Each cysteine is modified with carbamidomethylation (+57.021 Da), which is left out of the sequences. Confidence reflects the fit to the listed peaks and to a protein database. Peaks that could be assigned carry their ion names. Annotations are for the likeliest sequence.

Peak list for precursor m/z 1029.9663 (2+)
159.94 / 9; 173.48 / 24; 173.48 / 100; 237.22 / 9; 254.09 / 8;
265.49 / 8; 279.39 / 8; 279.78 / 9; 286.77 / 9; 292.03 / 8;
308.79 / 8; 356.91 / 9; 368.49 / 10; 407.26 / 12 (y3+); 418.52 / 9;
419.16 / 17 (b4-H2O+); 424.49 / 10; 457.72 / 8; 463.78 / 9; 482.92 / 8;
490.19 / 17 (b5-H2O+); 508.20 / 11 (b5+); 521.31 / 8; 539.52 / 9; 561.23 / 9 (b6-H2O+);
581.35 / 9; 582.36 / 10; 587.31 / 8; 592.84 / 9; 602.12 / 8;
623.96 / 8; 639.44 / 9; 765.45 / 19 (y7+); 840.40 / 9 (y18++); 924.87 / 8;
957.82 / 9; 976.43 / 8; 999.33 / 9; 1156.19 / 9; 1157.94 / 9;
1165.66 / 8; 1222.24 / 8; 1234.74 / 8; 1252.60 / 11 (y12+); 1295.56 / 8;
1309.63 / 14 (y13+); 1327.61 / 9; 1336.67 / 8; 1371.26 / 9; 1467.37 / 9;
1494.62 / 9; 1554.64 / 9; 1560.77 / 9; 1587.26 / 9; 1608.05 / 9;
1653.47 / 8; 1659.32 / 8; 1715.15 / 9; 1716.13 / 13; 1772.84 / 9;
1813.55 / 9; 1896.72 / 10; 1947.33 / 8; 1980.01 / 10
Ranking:
1) ESYGAAGNGGGDEEGTTVFIK, probability 90%
PTMs: none
Share of listed intensity explained: 17%
Bond coverage: 6 of 20
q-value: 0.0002
Taxon: Chlamydomonas reinhardtii
Measured neutral mass: 2057.918 Da
Order not shown by the fragments: E1-Y3, G4-A5, A6-N8, G10-E14, G15-V18, F19-K21

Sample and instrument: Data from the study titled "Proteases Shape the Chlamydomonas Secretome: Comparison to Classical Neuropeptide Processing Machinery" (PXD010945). The sample is from Chlamydomonas reinhardtii. Experimental condition: material: soluble secretome of mating gametes; extract: SDS-PAGE gel slice, tryptic digest. Enzyme used for proteolysis: trypsin. The spectra come from Orbitrap Fusion, and fragmentation was by HCD.